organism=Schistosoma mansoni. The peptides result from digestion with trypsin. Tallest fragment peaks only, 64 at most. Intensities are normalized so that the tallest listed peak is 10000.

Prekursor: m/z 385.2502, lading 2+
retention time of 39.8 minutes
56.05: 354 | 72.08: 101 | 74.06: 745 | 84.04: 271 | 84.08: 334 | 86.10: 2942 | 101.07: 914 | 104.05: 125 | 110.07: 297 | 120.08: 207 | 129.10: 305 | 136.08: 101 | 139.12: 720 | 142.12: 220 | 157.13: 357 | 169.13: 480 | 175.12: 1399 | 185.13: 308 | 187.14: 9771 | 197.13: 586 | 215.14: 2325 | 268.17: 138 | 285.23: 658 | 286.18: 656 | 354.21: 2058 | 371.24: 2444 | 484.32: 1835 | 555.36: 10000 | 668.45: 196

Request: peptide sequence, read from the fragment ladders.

The neutral mass of the precursor (m/z 385.2502, 2+) is 768.486 Da.

y-ion series, C-terminus onward, starting at 19.018 (water plus a proton):
y1 175.12: +156.10 = R
y3 371.24: +196.12 = tentatively P + V, order unknown
y4 484.32: +113.08 = L/I
y5 555.36: +71.04 = A
y6 668.45: +113.09 = L/I
MH+ minus the last y ion: 101.04 = T

Start at 1.007 (a proton) and follow the b series from the N-terminus:
b2 215.14: +214.13 = tentatively L/I + T, order unknown
b3 286.18: +71.04 = A

Partial sequence: TLAL[196.12]R. L stands for leucine or isoleucine, which have the same mass.

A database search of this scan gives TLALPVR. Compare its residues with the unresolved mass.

The gap of 196.12 is PV, calculated 196.121.
Calculated mass 768.486 Da; observed 768.486 Da.

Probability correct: 99%
Peak labels: 72.08 (imm(V)); 74.06 (a1); 86.10 (imm(L/I)); 157.13 (int(LA-CO)); 175.12 (y1); 185.13 (int(LA)); 187.14 (a2); 197.13 (b2-H2O); 215.14 (b2); 268.17 (b3-H2O); 286.18 (b3); 354.21 (y3-NH3); 371.24 (y3); 484.32 (y4); 555.36 (y5); 668.45 (y6)